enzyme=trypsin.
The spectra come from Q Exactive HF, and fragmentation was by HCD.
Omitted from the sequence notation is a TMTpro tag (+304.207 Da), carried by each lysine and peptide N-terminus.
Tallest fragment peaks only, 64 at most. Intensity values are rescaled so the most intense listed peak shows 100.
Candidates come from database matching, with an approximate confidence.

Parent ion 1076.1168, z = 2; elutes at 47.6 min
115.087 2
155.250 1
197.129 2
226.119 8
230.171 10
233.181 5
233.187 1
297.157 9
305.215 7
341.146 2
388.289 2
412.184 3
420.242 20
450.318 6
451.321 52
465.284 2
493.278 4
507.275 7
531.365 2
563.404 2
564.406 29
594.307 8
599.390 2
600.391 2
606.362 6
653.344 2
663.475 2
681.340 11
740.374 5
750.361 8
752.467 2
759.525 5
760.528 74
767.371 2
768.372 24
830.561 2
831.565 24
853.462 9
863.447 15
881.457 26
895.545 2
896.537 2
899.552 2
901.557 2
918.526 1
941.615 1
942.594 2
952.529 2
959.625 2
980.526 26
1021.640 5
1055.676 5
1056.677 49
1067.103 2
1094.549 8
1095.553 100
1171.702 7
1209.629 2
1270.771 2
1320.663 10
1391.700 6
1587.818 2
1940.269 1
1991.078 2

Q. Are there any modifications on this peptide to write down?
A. No reportable modification.

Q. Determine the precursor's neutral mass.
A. Evaluating 2 × (m/z − 1.00728) gives 2150.219 Da.

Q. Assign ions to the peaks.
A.
451.321 y1
564.406 y2
663.475 y3
760.528 y4
831.565 y5
959.625 y6
1056.677 y7
1171.702 y8
1270.771 y9
420.242 b1
507.275 b2
594.307 b3
681.340 b4
768.372 b5
881.457 b6
980.526 b7
1095.553 b8
1320.663 b10
1391.700 b11
1587.818 b13
942.594 y6-NH3
750.361 b5-H2O
863.447 b6-H2O
653.344 a4
740.374 a5
853.462 a6
952.529 a7
1067.103 p-H2O^2+
197.129 internal-PV
226.119 internal-PQ
297.157 internal-PQA
341.146 internal-DPQ
412.184 internal-DPQA
493.278 internal-PQAPV
606.362 internal-PQAPVI
305.215 whole tag

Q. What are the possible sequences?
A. DSSSSLVDPQAPVIK
Reliability: very high

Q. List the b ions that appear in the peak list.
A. b1, b2, b3, b4, b5, b6, b7, b8, b10, b11 and b13.